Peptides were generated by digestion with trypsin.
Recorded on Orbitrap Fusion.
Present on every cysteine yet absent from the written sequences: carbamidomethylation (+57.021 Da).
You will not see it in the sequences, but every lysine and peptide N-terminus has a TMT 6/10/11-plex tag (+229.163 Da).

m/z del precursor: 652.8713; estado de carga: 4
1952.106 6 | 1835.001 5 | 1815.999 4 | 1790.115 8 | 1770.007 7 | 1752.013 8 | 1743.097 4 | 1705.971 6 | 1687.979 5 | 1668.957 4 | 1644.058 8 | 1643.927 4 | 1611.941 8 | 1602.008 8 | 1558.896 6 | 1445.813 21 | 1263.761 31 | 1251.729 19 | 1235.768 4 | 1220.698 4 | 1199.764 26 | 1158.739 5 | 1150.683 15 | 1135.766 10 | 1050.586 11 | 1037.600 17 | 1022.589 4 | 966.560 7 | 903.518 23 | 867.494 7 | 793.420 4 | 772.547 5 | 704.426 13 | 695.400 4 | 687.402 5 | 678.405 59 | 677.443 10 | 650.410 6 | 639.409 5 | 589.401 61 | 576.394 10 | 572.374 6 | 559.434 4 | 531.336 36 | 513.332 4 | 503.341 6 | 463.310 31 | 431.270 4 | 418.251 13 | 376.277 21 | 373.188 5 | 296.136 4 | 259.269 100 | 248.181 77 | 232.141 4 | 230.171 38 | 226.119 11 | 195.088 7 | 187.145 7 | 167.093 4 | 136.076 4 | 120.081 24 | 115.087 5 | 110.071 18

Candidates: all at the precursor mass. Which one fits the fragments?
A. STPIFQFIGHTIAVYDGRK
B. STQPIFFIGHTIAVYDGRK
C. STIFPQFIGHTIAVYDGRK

C, peptide STIFPQFIGHTIAVYDGRK.

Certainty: 0.99
Labelled peaks: imm H (110.071), imm F (120.081), imm Y (136.076), internal GH-CO (167.093), internal GH (195.088), internal PQ (226.119), intact tag (230.171), internal GHT (296.136), internal FPQ (373.188), y(1) (376.277), b(2) (418.251), a(3) (503.341), b(3) (531.336), y(3)-NH3 (572.374), y(3) (589.401), a(4) (650.410), b(4) (678.405), y(4)-NH3 (687.402), y(4) (704.426), y(5) (867.494), b(6) (903.518), y(6) (966.560), a(7) (1022.589), y(7) (1037.600), b(7) (1050.586), y(8) (1150.683), b(9) (1220.698), y(9) (1251.729), y(11) (1445.813), y(12) (1558.896), y(13) (1705.971), y(14)-H2O (1815.999)